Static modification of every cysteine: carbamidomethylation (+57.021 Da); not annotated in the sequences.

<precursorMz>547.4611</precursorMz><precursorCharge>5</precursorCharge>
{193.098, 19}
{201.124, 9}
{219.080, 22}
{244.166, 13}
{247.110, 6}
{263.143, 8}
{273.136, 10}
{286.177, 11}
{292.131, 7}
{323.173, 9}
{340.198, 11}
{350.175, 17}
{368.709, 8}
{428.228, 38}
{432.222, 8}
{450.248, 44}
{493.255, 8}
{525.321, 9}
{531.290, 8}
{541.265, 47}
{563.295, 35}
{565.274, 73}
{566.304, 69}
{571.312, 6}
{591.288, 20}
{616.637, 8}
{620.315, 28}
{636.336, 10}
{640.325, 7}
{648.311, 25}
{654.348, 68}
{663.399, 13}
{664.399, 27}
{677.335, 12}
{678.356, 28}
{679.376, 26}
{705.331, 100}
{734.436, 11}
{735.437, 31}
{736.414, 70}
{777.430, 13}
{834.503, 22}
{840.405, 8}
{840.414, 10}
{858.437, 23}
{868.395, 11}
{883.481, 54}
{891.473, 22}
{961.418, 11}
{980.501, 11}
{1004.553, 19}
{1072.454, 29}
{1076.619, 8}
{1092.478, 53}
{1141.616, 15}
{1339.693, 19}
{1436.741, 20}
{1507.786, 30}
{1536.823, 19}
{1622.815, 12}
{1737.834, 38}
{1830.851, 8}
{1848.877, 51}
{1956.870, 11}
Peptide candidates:
1) VRGDYGGYQDDAGTHHLNVLDFQR | 99%
Modified residues: none; Molecular formula: C118H173N37O39; Matched intensity: 44%; Cleavages seen: 16 of 23; Source protein: 1,4-dihydroxy-2-naphthoyl-CoA synthase (menB, A0A7H8UEQ3); Order not fixed by the main ion series: V1-D4, G13-H15, F22-R24
Matched peaks: 428.228 (b4); 450.248 (y3); 563.295 (a5); 565.274 (y4); 571.312 (y9^2+); 591.288 (b5); 620.315 (a6); 648.311 (b6); 677.335 (a7); 678.356 (y5); 705.331 (b7); 777.430 (y6); 840.405 (a8); 868.395 (b8); 891.473 (y7); 1004.553 (y8); 1141.616 (y9); 1436.741 (y12); 1507.786 (y13); 1622.815 (y14); 1737.834 (y15); 1848.877 (y16-NH3); 1956.870 (b18)

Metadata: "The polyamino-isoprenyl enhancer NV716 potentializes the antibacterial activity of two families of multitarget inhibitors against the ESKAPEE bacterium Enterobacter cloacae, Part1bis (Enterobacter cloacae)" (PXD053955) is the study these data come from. Taxonomy: Enterobacter cloacae. Experimental condition: strain: ATCC 23355; material: cell lysate; extract: streptavidin enrichment of click-labelled proteins. The peptides come from proteins digested with trypsin. The instrument was Q Exactive Plus. Fragment peaks have been charge-reduced to 1+ wherever their charge could be determined.